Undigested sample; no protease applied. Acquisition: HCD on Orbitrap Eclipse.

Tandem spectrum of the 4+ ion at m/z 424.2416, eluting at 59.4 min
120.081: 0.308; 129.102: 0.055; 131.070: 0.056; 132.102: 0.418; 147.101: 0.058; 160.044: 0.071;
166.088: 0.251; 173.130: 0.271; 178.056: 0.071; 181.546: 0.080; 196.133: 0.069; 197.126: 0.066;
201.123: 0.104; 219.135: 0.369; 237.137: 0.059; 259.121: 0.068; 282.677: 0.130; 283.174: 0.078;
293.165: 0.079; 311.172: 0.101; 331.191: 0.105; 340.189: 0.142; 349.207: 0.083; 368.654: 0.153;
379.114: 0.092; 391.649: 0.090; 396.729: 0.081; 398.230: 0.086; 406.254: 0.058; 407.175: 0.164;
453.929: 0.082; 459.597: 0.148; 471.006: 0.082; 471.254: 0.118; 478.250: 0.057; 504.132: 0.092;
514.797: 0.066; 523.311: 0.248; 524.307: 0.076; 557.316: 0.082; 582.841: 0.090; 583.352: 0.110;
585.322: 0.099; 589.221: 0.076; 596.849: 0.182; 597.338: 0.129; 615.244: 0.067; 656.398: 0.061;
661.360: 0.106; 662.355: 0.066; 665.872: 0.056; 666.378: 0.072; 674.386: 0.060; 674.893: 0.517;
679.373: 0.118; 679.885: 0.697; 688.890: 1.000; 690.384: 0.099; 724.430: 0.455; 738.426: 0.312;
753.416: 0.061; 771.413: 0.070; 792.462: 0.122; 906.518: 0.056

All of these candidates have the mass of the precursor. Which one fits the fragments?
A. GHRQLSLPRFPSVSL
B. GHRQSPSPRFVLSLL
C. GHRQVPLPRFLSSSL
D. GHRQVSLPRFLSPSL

The answer is A. Count of matched b and y ions: 13 for A, 1 for B, 4 for C and 3 for D.

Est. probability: 99%
Interpreted peaks: 120.081 is F immonium, 132.102 is y1, 201.123 is y2-H2O, 219.135 is y2, 331.191 is b6-H2O++, 340.189 is b6++, 349.207 is b9+++, 396.729 is b7++, 398.230 is b10+++, 459.597 is b12+++, 514.797 is b9-NH3++, 523.311 is b9++, 585.322 is internal PRFPS, 596.849 is b10++, 661.360 is b6-H2O, 662.355 is b6-NH3, 679.373 is b6, 679.885 is b12-H2O++, 688.890 is b12++, 738.426 is b13++, 792.462 is b7